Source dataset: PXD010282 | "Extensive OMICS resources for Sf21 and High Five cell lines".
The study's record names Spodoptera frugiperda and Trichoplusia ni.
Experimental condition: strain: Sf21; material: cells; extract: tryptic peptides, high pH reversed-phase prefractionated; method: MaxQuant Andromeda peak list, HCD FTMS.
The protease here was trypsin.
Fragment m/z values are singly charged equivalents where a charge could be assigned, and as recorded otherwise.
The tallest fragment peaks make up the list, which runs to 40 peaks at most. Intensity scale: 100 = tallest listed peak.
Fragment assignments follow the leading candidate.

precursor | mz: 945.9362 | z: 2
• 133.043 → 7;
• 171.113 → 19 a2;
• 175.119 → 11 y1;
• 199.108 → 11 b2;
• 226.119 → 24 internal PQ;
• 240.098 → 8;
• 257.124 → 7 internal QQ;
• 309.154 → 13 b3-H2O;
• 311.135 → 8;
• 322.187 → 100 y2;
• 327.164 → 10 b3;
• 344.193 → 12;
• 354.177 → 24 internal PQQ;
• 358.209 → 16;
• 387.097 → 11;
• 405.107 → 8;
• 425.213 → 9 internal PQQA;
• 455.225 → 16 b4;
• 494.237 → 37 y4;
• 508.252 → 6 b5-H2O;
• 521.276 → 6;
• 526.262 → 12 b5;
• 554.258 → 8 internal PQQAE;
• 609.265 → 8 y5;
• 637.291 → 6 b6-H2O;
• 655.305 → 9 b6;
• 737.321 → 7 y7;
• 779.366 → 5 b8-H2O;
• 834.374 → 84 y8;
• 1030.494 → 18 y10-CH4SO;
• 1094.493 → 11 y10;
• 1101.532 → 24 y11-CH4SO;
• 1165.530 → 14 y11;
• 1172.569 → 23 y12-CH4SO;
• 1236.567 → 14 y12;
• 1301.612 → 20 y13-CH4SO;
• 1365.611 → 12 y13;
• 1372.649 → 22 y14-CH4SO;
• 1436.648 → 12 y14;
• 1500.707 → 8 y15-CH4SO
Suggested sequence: TPQQAEAAM(ox)LPGADGDFR (prob. 99%)
Chemical formula: C79H123N23O29S
Cleavages seen: 13 of 17
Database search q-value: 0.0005